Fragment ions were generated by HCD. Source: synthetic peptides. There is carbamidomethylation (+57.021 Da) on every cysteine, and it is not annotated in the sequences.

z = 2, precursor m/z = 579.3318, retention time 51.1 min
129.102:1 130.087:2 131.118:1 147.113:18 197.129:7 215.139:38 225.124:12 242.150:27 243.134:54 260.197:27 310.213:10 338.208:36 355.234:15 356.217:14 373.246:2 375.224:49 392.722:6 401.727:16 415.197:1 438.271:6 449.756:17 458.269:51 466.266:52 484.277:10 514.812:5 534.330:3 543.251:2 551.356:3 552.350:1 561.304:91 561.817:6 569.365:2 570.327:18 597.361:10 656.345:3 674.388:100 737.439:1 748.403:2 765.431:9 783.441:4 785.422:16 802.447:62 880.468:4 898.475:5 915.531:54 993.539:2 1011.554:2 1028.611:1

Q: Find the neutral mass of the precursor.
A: The expression (m/z − 1.00728) × 2 evaluates to 1156.649 Da.

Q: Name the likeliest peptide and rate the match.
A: ELLQLWDLK
Match confidence: confident

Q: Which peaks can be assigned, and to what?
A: y1-H2O at 129.102; y1-NH3 at 130.087; y1 at 147.113; a2 at 215.139; b2-H2O at 225.124; LQ internal at 242.150; b2 at 243.134; y2 at 260.197; b3-H2O at 338.208; LLQ internal at 355.234; b3 at 356.217; y3 at 375.224; y6-H2O 2+ at 392.722; y6 2+ at 401.727; LWD internal at 415.197; y7-NH3 2+ at 449.756; y7 2+ at 458.269; b4-H2O at 466.266; b4 at 484.277; y8 2+ at 514.812; y4 at 561.304; a5 at 569.365; p-H2O 2+ at 570.327; b5 at 597.361; y5 at 674.388; b6-H2O at 765.431; b6 at 783.441; y6-NH3 at 785.422; y6 at 802.447; b7 at 898.475; y7 at 915.531; b8-H2O at 993.539; b8 at 1011.554; y8 at 1028.611

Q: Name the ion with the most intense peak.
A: What appears at m/z 674.388 is y5, namely the last 5 residues (LWDLK), charge 1+.

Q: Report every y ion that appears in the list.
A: y1, y2, y3, y4, y5, y6, y7 and y8.